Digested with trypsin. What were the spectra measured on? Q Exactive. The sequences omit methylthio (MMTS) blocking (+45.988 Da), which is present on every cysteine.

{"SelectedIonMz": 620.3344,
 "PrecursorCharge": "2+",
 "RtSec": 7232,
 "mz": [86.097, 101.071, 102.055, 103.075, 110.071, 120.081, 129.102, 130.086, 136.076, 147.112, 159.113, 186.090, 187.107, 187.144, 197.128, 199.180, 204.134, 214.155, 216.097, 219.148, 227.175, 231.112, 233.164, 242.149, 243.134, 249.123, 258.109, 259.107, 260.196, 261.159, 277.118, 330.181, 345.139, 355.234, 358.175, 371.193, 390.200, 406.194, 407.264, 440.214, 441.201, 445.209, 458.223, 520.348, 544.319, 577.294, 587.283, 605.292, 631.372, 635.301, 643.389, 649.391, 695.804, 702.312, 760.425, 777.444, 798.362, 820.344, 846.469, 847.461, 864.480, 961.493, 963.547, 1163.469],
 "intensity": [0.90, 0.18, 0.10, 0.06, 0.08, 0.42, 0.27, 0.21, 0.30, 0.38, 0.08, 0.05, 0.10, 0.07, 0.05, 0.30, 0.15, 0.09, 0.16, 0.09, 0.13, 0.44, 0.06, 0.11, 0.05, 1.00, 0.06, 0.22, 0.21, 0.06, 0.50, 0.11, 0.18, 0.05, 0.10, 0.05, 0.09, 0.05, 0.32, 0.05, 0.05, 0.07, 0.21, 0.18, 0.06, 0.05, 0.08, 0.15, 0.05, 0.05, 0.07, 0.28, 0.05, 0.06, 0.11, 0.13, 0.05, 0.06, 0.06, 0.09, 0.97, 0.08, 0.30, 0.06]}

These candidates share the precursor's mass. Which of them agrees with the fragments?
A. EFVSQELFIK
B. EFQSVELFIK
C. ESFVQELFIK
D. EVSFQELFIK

Selected: A, EFVSQELFIK.

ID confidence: 99%
Interpreted peaks:
ion	m/z
imm(L/I)	86.097
imm(Q)	101.071
a1	102.055
imm(F)	120.081
y1-H2O	129.102
y1-NH3	130.086
y1	147.112
int VS-CO	159.113
int VS	187.107
int SQ	216.097
int LF-CO	233.164
int EL	243.134
a2	249.123
int QE	258.109
b2-H2O	259.107
y2	260.196
int LF	261.159
b2	277.118
int SQE	345.139
b3-H2O	358.175
int QEL	371.193
int ELF	390.200
y3	407.264
b4-H2O	445.209
int SQEL	458.223
y4	520.348
y5	649.391
b6-H2O	702.312
y6-NH3	760.425
y6	777.444
y7-H2O	846.469
y7-NH3	847.461
y7	864.480
y8	963.547